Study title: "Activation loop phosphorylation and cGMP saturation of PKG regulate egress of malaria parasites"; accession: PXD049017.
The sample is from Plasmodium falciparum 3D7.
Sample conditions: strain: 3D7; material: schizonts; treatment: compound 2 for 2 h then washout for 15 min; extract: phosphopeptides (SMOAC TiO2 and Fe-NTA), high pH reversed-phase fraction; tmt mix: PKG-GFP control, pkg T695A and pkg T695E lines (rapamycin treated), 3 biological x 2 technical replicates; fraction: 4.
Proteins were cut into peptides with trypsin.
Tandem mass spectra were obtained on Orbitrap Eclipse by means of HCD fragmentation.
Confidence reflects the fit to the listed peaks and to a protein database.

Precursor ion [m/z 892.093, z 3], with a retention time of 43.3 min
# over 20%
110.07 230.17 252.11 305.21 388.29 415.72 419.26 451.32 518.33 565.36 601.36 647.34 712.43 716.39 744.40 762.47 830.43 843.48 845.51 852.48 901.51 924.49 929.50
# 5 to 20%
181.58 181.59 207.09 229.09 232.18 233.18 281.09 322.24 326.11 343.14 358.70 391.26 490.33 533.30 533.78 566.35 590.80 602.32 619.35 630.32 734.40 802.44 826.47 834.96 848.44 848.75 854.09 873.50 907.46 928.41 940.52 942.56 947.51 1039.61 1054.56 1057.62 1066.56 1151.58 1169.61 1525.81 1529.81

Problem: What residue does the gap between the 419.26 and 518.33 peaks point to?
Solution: Observed 99.07, residue mass 99.07, matched to valine (V).

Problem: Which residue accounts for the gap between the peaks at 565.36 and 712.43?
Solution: It works out to 147.07, which fits phenylalanine (F) (residue mass 147.07).

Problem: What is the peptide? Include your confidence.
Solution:
#1 (+304.21)-NVT(+79.97)DNVHNNNNNNNFNK(+304.21): near certain

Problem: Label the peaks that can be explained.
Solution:
- 110.07: imm(H)
- 229.09: int(NN)
- 252.11: int(HN)
- 281.09: int(VT(+79.97))
- 305.21: cleaved tag
- 343.14: int(NNN)
- 391.26: a1
- 419.26: b1
- 451.32: y1
- 490.33: a2
- 518.33: b2
- 533.78: b7-H3PO4²⁺
- 565.36: y2
- 590.80: b8-H3PO4²⁺
- 601.36: b3-H3PO4
- 712.43: y3
- 716.39: b4-H3PO4
- 826.47: y4
- 830.43: b5-H3PO4
- 928.41: b5
- 929.50: b6-H3PO4
- 940.52: y5
- 1054.56: y6
- 1066.56: b7-H3PO4
- 1151.58: y7-NH3

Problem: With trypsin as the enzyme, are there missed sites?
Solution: There are none.

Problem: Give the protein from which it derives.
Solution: Uncharacterized protein (PF3D7_0714200, Q8IBV5), residues 745 to 761.

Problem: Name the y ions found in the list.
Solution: y1, y2, y3, y4, y5 and y6.